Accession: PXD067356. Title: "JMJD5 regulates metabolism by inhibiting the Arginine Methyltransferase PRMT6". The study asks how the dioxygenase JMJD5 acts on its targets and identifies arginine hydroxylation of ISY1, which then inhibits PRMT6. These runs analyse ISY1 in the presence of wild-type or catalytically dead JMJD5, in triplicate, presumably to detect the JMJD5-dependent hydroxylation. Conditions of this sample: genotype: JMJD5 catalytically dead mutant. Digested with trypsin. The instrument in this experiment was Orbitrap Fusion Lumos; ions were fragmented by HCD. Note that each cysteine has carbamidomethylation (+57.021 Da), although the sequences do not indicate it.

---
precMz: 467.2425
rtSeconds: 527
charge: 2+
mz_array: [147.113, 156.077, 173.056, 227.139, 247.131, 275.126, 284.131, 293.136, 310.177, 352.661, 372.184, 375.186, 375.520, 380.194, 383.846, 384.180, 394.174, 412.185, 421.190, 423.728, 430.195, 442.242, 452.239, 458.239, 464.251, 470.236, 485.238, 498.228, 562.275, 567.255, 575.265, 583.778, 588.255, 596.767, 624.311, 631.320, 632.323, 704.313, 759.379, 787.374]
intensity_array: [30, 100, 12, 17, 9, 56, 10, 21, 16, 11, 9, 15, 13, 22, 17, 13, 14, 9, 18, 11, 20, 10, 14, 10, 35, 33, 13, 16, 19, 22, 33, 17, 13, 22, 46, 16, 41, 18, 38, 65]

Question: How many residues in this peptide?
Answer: 8 residues.

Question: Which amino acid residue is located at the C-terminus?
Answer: Lysine [K].

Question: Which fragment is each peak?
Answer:
* 147.113 = y1
* 310.177 = y2
* 423.728 = y7++
* 442.242 = a4
* 458.239 = precursor-H2O++
* 464.251 = y4
* 470.236 = b4
* 624.311 = b6
* 759.379 = a7
* 787.374 = b7

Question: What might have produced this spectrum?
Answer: SPREPGYK (prob. 95%)

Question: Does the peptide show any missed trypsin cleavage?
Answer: The chain stayed uncut after R3, which makes 1.

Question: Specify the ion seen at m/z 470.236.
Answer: Assignment for m/z 470.236: b4, i.e. the first 4 residues (SPRE), charge 1+.

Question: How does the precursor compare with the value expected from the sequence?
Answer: A theoretical m/z of 467.2431 puts the error at -1.2 ppm.